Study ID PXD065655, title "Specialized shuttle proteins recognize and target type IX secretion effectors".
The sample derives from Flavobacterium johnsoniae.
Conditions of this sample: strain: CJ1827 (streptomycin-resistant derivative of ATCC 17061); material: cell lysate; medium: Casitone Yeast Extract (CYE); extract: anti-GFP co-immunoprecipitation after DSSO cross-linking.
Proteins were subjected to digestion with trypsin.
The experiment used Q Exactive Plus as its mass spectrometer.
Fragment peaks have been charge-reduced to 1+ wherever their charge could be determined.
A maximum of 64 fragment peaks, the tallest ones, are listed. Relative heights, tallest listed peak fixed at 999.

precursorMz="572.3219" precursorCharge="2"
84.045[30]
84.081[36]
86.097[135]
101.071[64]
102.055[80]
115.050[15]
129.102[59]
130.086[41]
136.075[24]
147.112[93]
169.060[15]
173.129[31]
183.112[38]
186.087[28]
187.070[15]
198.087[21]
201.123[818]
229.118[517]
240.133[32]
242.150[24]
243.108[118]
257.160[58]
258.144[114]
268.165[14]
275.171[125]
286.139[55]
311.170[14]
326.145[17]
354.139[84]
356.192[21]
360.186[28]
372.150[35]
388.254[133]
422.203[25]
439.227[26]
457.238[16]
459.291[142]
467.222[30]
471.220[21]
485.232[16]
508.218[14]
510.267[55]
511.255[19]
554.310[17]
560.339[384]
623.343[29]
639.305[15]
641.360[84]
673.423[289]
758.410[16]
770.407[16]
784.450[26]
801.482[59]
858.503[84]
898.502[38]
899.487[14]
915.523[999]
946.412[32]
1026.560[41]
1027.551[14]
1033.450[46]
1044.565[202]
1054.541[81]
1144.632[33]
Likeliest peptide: VEGGQITAIQK
Est. probability: 0.99
Other contenders: none
Calculated monoisotopic mass: 1142.6295 Da
Mass error: -0.3 ppm
Intensity explained: 85%
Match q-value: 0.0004
Measured neutral mass: 1142.629 Da
Order not fixed by the main ion series: none
What each peak is:
imm E-H2O: 84.05
imm K-NH3: 84.08
imm L/I: 86.10
imm Q: 101.07
imm E: 102.06
int GG: 115.05
y(1)-H2O: 129.10
y(1)-NH3: 130.09
y(1): 147.11
int EG-H2O: 169.06
int GQ: 186.09
int EG: 187.07
a(2): 201.12
b(2): 229.12
int QI: 242.15
int GGQ: 243.11
y(2)-H2O: 257.16
a(3): 258.14
y(2): 275.17
b(3): 286.14
int GGQI: 356.19
int EGGQ: 372.15
y(3): 388.25
y(4): 459.29
b(5): 471.22
y(5): 560.34
y(6): 673.42
y(7)-NH3: 784.45
y(7): 801.48
y(8): 858.50
y(9)-NH3: 898.50
y(9): 915.52
y(10)-H2O: 1026.56
y(10): 1044.57